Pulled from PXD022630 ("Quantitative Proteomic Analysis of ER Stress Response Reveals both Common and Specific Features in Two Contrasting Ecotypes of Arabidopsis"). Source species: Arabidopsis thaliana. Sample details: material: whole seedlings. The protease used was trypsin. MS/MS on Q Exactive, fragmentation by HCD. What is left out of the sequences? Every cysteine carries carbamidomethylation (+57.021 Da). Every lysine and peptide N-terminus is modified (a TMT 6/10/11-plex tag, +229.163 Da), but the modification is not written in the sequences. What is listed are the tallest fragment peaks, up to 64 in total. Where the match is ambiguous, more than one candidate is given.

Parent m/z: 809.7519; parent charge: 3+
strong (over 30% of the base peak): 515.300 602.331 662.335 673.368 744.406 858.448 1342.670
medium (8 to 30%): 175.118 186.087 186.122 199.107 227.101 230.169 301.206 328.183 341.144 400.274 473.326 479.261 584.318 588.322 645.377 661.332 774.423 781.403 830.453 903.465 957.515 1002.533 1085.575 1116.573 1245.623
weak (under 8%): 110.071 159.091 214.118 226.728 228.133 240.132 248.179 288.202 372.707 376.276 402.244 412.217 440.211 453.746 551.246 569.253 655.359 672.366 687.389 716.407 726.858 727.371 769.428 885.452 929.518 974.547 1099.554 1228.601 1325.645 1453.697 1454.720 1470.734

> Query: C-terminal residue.
R = arginine.

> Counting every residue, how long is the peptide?
Residue count: 20.

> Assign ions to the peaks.
  159.091 Imm-W
  175.118 y(1)
  186.087 internal-AN
  186.122 internal-NV-CO
  199.107 internal-PE-CO
  214.118 internal-NV
  227.101 internal-PE
  228.133 internal-VQ
  230.169 whole tag
  288.202 y(2)
  301.206 b(1)
  341.144 internal-PEN
  400.274 b(2)
  402.244 y(3)
  440.211 internal-PENV
  515.300 b(3)
  569.253 internal-PENVE
  584.318 b(4)-H2O
  588.322 y(4)
  602.331 b(4)
  645.377 a(5)
  655.359 b(5)-H2O
  673.368 b(5)
  687.389 y(5)
  716.407 a(6)
  726.858 y(12)-H2O 2+
  727.371 y(12)-H2O 2+ isotope
  744.406 b(6)
  774.423 y(6)
  830.453 a(7)
  858.448 b(7)
  885.452 y(7)-H2O
  903.465 y(7)
  929.518 a(8)
  957.515 b(8)
  1002.533 y(8)
  1085.575 b(9)
  1099.554 y(9)-NH3
  1116.573 y(9)
  1245.623 y(10)
  1325.645 y(11)-NH3
  1342.670 y(11)
  1453.697 y(12)-NH3
  1454.720 y(12)-NH3 isotope
  1470.734 y(12)

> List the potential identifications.
  AVDSAANVQPENVESVWNLR (firm)

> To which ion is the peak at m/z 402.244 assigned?
The peak at m/z 402.244 is assigned to y(3), which represents the last 3 residues (NLR), charge 1+.

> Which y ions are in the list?
y1, y2, y3, y4, y5, y6, y7, y8, y9, y10, y11 and y12.

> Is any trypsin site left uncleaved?
None.